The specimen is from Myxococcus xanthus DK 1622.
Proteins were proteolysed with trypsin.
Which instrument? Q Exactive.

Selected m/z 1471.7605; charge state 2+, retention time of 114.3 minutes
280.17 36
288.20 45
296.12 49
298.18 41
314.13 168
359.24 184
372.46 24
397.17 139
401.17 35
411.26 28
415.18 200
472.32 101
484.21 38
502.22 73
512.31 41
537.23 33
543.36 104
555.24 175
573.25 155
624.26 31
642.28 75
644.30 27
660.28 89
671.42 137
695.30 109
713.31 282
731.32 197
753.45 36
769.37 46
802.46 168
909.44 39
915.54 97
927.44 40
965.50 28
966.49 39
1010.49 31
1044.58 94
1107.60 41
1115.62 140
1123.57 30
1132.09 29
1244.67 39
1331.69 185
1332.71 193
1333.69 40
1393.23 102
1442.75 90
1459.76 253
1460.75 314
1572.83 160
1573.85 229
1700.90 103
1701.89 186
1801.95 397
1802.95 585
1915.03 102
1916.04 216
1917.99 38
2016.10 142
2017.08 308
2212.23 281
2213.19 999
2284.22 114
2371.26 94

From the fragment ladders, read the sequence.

The uncharged mass of the precursor at m/z 1471.7605 (2+) is 2941.506 Da.

y series | from C-terminus | start H2O + H+ (19.018):
y2 288.20: +269.18 = perhaps L/I + R (order unknown)
y3 359.24: +71.04 = A
y4 472.32: +113.08 = L/I
y5 543.36: +71.04 = A
y6 671.42: +128.06 = Q
y7 802.46: +131.04 = M
y8 915.54: +113.08 = L/I
y9 1044.58: +129.04 = E
y10 1115.62: +71.04 = A
y11 1244.67: +129.05 = E
y12 1331.69: +87.02 = S
y13 1459.76: +128.07 = Q
y14 1572.83: +113.07 = L/I
y15 1700.90: +128.07 = Q
y16 1801.95: +101.05 = T
y17 1915.03: +113.08 = L/I
Interval from the last y ion to the full peptide (MH+): 1027.48 = residues not identified by this step

b series read N-terminus first; origin at a proton (1.007):
b(n) 573.25: +572.24 = residues not identified by this step
b(n) 660.28: +87.03 = S
b(n) 731.32: +71.04 = A
b(n) 927.44: +196.12 = perhaps P + V (order unknown)

Across the two ladders, b 927.44 to the complement of y 1915.03: 101.05 = T

What the steps support is {572.24}SA{196.12}TLTQLQSEAELMQALA{269.18}; they leave the rest open. Any L could be I.

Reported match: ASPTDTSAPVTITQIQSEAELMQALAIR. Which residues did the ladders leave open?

The gap of 572.24 is ASPTDT, calculated 572.244.
The gap of 196.12 is PV, calculated 196.121.
The gap of 269.18 is IR, calculated 269.185.
Total: 2941.507 Da calculated, 2941.506 Da from the precursor.

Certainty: high
Annotated peaks:
- 280.17: internal PVT-H2O
- 288.20: y2
- 296.12: internal PTD-H2O
- 298.18: internal PVT
- 314.13: internal PTD
- 359.24: y3
- 401.17: internal SPTD
- 411.26: internal PVTI
- 415.18: internal PTDT
- 472.32: y4
- 502.22: internal PTDTS
- 512.31: internal PVTIT
- 543.36: y5
- 555.24: b6-H2O
- 573.25: b6
- 642.28: b7-H2O
- 660.28: b7
- 671.42: y6
- 713.31: b8-H2O
- 731.32: b8
- 802.46: y7
- 909.44: b10-H2O
- 915.54: y8
- 927.44: b10
- 1010.49: b11-H2O
- 1044.58: y9
- 1115.62: y10
- 1123.57: b12-H2O
- 1244.67: y11
- 1331.69: y12
- 1332.71: y12 isotope
- 1459.76: y13
- 1460.75: y13 isotope
- 1572.83: y14
- 1573.85: y14 isotope
- 1700.90: y15
- 1701.89: y15 isotope
- 1801.95: y16
- 1802.95: y16 isotope
- 1915.03: y17
- 1916.04: y17 isotope
- 2016.10: y18